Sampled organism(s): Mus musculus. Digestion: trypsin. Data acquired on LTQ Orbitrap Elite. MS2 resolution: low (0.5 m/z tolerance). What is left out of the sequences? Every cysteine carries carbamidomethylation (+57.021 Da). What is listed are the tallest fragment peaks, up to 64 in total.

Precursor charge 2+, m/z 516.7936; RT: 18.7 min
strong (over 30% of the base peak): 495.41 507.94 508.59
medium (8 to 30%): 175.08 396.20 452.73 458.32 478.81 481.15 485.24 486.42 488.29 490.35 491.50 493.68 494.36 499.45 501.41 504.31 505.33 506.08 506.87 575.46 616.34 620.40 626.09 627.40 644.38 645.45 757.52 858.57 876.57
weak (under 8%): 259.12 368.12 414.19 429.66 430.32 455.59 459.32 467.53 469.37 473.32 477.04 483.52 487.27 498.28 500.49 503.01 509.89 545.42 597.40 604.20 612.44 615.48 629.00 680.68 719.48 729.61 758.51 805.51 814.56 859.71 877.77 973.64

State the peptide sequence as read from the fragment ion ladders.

With a charge of 2+, the precursor at m/z 516.7936 amounts to 1031.573 Da as a neutral molecule.

Starting from water plus a proton (19.018), the y series reads from the C-terminus:
y1 175.08: +156.06 = R
y ion 488.29: +313.21 = a gap that this step does not resolve
y ion 575.46: +87.17 = S
y ion 805.51: +230.05 = possibly D + D, or E + T, or M + V (order not shown)
y ion 876.57: +71.06 = A
Intact peptide (MH+) less the final y ion: 156.01 = R

The b series is read from the N-terminus and starts from a proton (1.007):
b ion 458.32: +457.31 = a gap that this step does not resolve
b ion 545.42: +87.10 = S
b ion 644.38: +98.96 = V
b ion 757.52: +113.14 = L/I
b ion 858.57: +101.05 = T
Between the last b ion and the whole peptide (MH+ - H2O): 156.00 = R

Combined: RA(230.05 Da)SVLTR. These steps give only the mass of each gap. I and L are not distinguished.

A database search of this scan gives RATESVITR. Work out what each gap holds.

230.05: TE, 230.090 by calculation
Calculated mass 1031.572 Da; observed 1031.573 Da.

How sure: 99%
Interpreted peaks: y1 +R = 175.08, y4 +VIT = 488.29, y5 +S = 575.46, y7 +TE = 805.51, y8 +A = 876.57, b4 = 458.32, b5 +S = 545.42, b6 +V = 644.38, b7 +I = 757.52, b8 +T = 858.57, b6-NH3 = 627.40, a7 = 729.61, prec-H2O++ = 507.94, b4 M+1 = 459.32, b7 M+1 = 758.51, b8 M+1 = 859.71, y8 M+1 = 877.77